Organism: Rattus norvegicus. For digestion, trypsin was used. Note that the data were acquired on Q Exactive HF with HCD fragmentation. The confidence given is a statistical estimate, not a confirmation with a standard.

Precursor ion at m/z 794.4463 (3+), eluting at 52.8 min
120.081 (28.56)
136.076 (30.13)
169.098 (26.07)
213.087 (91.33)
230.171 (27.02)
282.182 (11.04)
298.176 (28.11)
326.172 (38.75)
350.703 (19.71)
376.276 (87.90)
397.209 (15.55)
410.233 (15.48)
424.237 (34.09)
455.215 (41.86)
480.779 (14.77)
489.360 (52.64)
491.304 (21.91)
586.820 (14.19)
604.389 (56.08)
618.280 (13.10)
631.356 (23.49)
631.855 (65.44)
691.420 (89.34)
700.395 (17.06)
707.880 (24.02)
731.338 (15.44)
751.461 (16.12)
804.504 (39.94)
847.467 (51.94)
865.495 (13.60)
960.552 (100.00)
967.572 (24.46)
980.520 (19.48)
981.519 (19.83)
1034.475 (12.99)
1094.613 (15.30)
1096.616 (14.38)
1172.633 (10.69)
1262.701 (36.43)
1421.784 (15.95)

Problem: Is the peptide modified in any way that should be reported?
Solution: Yes, the peptide carries a TMT 6/10/11-plex tag on the N-terminus and a TMT 6/10/11-plex tag on K16.

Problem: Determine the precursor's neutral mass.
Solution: 2380.317 Da, where the mass equals 3 times (m/z − 1.00728).

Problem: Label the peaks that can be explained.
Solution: 376.276 -> y1 +K[TMT6plex], 489.360 -> y2 +L, 604.389 -> y3 +D, 691.420 -> y4 +S, 804.504 -> y5 +L, 967.572 -> y6 +Y, 1096.616 -> y7 +E, 1421.784 -> y10 +PDI, 700.395 -> b4, 350.703 -> b4++, 847.467 -> b5 +F, 424.237 -> b5++, 960.552 -> b6 +I, 480.779 -> b6++, 1172.633 -> b8 +PD, 586.820 -> b8++, 707.880 -> b10++ +IE, 213.087 -> int. PD, 326.172 -> int. IPD, 455.215 -> int. PDIE, 618.280 -> int. PDIEY, 120.081 -> F immonium, 136.076 -> Y immonium, 230.171 -> cleaved tag

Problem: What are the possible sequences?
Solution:
1. [TMT6plex]-VHSFFIPDIEYLSDLK[TMT6plex] (99%)

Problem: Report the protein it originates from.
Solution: Cytoplasmic 60S subunit biogenesis factor ZNF622 (Znf622, Q7TM96), residues 267 to 282 (shared; other genes: 3).